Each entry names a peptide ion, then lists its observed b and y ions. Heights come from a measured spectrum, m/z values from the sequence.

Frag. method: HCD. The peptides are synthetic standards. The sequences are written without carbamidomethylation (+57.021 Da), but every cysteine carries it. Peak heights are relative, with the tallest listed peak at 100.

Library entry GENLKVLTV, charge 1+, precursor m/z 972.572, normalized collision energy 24
x=301.114 y=11 = b3
x=414.198 y=26 = b4
x=542.293 y=13 = b5
x=559.381 y=9 = y5
x=641.362 y=78 = b6
x=754.446 y=100 = b7
x=855.493 y=62 = b8

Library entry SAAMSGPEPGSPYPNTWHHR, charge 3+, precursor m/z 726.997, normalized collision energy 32
x=159.076 y=41 = b2
x=175.119 y=31 = y1
x=230.114 y=66 = b3
x=449.237 y=13 = y3
x=474.233 y=18 = y7²⁺
x=604.291 y=21 = y9²⁺
x=724.845 y=100 = y12²⁺
x=837.892 y=26 = y14²⁺
x=866.403 y=18 = y15²⁺
x=909.919 y=24 = y16²⁺
x=947.459 y=62 = y7
x=1207.576 y=44 = y9
x=1448.682 y=26 = y12

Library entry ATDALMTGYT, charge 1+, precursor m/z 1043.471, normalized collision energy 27
x=173.092 y=4 = b2
x=283.129 y=5 = y2
x=288.119 y=31 = b3
x=340.150 y=3 = y3
x=359.156 y=76 = b4
x=441.198 y=11 = y4
x=472.240 y=100 = b5
x=572.238 y=42 = y5
x=603.281 y=38 = b6
x=685.323 y=12 = y6
x=704.328 y=25 = b7
x=761.350 y=24 = b8
x=924.413 y=31 = b9

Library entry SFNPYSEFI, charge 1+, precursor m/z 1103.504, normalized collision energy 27
x=235.108 y=7 = b2
x=279.170 y=10 = y2
x=349.151 y=24 = b3
x=446.203 y=14 = b4
x=495.245 y=5 = y4
x=609.267 y=10 = b5
x=696.299 y=11 = b6
x=755.361 y=100 = y6
x=825.341 y=26 = b7
x=869.404 y=9 = y7
x=972.410 y=21 = b8

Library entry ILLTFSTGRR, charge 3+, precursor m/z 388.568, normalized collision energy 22
x=175.119 y=1 = y1
x=227.175 y=9 = b2
x=245.148 y=1 = y4²⁺
x=288.664 y=1 = y5²⁺
x=340.259 y=1 = b3
x=362.198 y=2 = y6²⁺
x=388.242 y=1 = y3
x=412.722 y=13 = y7²⁺
x=441.307 y=1 = b4
x=469.264 y=100 = y8²⁺
x=489.289 y=1 = y4
x=495.293 y=1 = b9²⁺
x=525.806 y=37 = y9²⁺
x=723.390 y=1 = y6
x=824.437 y=1 = y7

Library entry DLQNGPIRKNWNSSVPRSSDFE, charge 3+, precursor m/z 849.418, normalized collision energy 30
x=148.060 y=43 = y1
x=229.118 y=34 = b2
x=295.129 y=18 = y2
x=357.177 y=21 = b3
x=568.812 y=20 = b10²⁺
x=837.374 y=94 = y7
x=936.442 y=19 = y8
x=1010.006 y=48 = y17²⁺
x=1023.474 y=26 = y9
x=1038.516 y=81 = y18²⁺
x=1095.538 y=100 = y19²⁺
x=1110.506 y=45 = y10
x=1159.567 y=32 = y20²⁺
x=1224.549 y=31 = y11

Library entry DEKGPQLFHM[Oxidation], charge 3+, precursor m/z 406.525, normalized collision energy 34
x=166.053 y=30 = y1
x=225.594 y=4 = y3²⁺
x=245.077 y=16 = b2
x=303.112 y=100 = y2
x=373.172 y=6 = b3
x=394.692 y=7 = y6²⁺
x=430.193 y=52 = b4
x=450.181 y=71 = y3
x=487.250 y=11 = y8²⁺
x=527.246 y=9 = b5
x=563.265 y=33 = y4
x=655.305 y=7 = b6
x=691.323 y=2 = y5
x=788.376 y=3 = y6
x=845.397 y=7 = y7

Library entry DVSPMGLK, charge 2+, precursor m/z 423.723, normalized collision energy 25
x=147.113 y=2 = y1
x=215.103 y=26 = b2
x=260.197 y=1 = y2
x=273.159 y=4 = y5²⁺
x=302.135 y=4 = b3
x=316.675 y=6 = y6²⁺
x=317.218 y=5 = y3
x=366.210 y=1 = y7²⁺
x=448.259 y=4 = y4
x=545.312 y=25 = y5
x=632.344 y=100 = y6
x=731.412 y=1 = y7

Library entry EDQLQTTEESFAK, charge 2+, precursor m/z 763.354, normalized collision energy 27
x=147.113 y=7 = y1
x=218.150 y=10 = y2
x=245.077 y=5 = b2
x=365.218 y=8 = y3
x=373.135 y=58 = b3
x=452.250 y=15 = y4
x=486.219 y=18 = b4
x=520.748 y=2 = y9²⁺
x=577.290 y=2 = y10²⁺
x=581.293 y=12 = y5
x=614.278 y=8 = b5
x=641.320 y=4 = y11²⁺
x=698.833 y=1 = y12²⁺
x=710.336 y=20 = y6
x=715.326 y=3 = b6
x=811.383 y=38 = y7
x=816.373 y=1 = b7
x=912.431 y=100 = y8
x=945.416 y=1 = b8
x=1040.490 y=73 = y9
x=1074.459 y=1 = b9
x=1153.573 y=33 = y10
x=1161.491 y=1 = b10
x=1281.632 y=2 = y11
x=1379.596 y=1 = b12

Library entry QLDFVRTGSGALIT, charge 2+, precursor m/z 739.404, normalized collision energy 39
x=120.066 y=29 = y1
x=233.150 y=52 = y2
x=242.150 y=37 = b2
x=357.177 y=22 = b3
x=504.245 y=9 = b4
x=531.272 y=8 = b10²⁺
x=566.791 y=5 = b11²⁺
x=603.314 y=4 = b5
x=759.415 y=13 = b6
x=860.462 y=3 = b7
x=875.495 y=12 = y9
x=917.484 y=4 = b8
x=974.563 y=16 = y10
x=1004.516 y=26 = b9
x=1061.537 y=24 = b10
x=1121.631 y=16 = y11
x=1132.575 y=100 = b11
x=1236.658 y=29 = y12
x=1245.659 y=46 = b12
x=1349.742 y=3 = y13